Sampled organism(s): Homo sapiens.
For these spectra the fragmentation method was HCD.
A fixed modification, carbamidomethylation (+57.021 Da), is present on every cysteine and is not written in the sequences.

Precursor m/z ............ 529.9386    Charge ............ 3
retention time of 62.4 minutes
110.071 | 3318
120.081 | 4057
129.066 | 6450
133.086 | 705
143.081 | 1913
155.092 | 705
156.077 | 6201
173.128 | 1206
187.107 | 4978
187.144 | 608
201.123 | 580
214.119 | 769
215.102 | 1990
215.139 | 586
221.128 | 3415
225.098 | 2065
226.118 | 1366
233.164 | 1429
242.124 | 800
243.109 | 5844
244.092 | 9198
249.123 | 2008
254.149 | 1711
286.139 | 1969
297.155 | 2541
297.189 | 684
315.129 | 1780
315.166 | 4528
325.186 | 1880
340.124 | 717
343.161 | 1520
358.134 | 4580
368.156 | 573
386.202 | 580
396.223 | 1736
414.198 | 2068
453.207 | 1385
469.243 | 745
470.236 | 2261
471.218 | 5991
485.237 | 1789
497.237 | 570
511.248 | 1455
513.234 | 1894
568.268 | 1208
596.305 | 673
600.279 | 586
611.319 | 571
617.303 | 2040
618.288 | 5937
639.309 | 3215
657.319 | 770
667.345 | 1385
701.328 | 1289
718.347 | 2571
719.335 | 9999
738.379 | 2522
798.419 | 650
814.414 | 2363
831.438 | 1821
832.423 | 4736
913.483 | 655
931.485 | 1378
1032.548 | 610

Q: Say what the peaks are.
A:
mz,ion
156.077,y1
243.109,y2
358.134,y3
471.218,y4
618.288,y5
719.335,y6
832.423,y7
931.485,y8
129.066,b2
244.092,b3
343.161,b4
414.198,b5
485.237,b6
657.319,b8
225.098,y2-H2O
340.124,y3-H2O
453.207,y4-H2O
600.279,y5-H2O
701.328,y6-H2O
814.414,y7-H2O
913.483,y8-H2O
639.309,b8-H2O
738.379,b9-H2O
315.166,a4
386.202,a5
143.081,internal AA
173.128,internal TV-CO
187.107,internal DV-CO
187.144,internal LT-CO
201.123,internal TV
214.119,internal AAA
215.102,internal DV
215.139,internal LT
221.128,internal TF-CO
249.123,internal TF
286.139,internal ADV
110.071,imm H
120.081,imm F

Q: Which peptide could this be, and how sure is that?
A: GADVAAATVLTFLDSH
How sure: secure, 99%

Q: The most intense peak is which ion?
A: m/z 719.335 is identified as y6, representing the last 6 residues (TFLDSH), charge 1+.

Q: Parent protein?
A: Polypeptide N-acetylgalactosaminyltransferase 16 (GALNT16, Q8N428), residues 198 to 213.

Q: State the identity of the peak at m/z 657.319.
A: That's b8 at m/z 657.319, in other words the first 8 residues (GADVAAAT), charge 1+.

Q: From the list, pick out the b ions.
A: b2, b3, b4, b5, b6 and b8.